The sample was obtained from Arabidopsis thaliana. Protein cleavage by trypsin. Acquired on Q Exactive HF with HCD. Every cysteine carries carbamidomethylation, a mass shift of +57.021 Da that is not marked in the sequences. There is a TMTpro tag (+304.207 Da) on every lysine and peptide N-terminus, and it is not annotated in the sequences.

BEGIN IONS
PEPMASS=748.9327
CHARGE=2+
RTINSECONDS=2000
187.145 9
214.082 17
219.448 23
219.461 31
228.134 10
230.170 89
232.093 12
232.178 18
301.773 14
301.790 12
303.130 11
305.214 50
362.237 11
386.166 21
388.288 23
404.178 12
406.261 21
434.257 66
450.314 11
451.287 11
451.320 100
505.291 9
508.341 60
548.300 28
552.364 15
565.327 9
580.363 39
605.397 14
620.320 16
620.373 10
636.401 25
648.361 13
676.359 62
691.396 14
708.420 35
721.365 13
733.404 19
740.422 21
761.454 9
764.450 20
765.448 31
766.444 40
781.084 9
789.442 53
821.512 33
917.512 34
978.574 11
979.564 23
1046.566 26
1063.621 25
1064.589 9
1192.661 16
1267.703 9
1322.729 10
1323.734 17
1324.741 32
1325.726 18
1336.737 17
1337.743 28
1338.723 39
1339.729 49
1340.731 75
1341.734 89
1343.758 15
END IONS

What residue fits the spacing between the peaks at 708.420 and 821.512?
A residue mass of 113.084, that of leucine or isoleucine (L/I), matches the observed gap of 113.092.

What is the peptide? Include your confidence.
ENQLQEK
Chance of being right: 99%

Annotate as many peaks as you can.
[(305.214, "tag ion"), (406.261, "a1"), (434.257, "b1"), (451.320, "y1"), (548.300, "b2"), (580.363, "y2"), (648.361, "a3"), (676.359, "b3"), (691.396, "y3-17"), (708.420, "y3"), (740.422, "prec-17(2+)"), (789.442, "b4"), (821.512, "y4")]

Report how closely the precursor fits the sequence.
Theoretical m/z = 748.9319, thus error = +1.1 ppm.

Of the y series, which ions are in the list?
y1, y2, y3 and y4.

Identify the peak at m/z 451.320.
The annotation at m/z 451.320 is y1, which stands for the last residue (K), charge 1+.